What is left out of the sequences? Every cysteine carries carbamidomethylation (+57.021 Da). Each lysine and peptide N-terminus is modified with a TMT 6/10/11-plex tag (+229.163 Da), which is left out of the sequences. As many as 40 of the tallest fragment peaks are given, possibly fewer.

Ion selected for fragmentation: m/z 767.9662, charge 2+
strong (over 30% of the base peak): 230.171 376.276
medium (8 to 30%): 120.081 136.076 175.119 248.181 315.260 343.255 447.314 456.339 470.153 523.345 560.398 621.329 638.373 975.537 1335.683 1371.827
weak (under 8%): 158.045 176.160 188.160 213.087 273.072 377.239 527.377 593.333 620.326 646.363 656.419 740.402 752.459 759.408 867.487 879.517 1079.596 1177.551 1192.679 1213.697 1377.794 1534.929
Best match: LIAEGFDLAK (very high, 99%)
Elemental formula: C66[13C]8H121N13[15N]2O19; Precursor mass error: +0.4 ppm; Share of listed intensity explained: 57%; Cleavages seen: 7 of 9; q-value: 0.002; Residues the ladder does not order: G5-D7
Annotated peaks:
376.276,y1
447.314,y2
560.398,y3
879.517,y6
1079.596,y8
1192.679,y9
343.255,b1
456.339,b2
527.377,b3
656.419,b4
975.537,b7
315.260,a1
1534.929,precursor
120.081,immonium F
230.171,intact tag

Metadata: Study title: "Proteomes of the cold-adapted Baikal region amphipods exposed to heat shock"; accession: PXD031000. Conditions of this sample: organism: Eulimnogammarus verrucosus; material: whole body; mixed conditions: heat shock (24.6 °C, 24 h), control 6 °C before and after exposition, pooled reference. For digestion, trypsin was used. Acquired on Q Exactive. Fragment m/z values are singly charged equivalents where a charge could be assigned, and as recorded otherwise.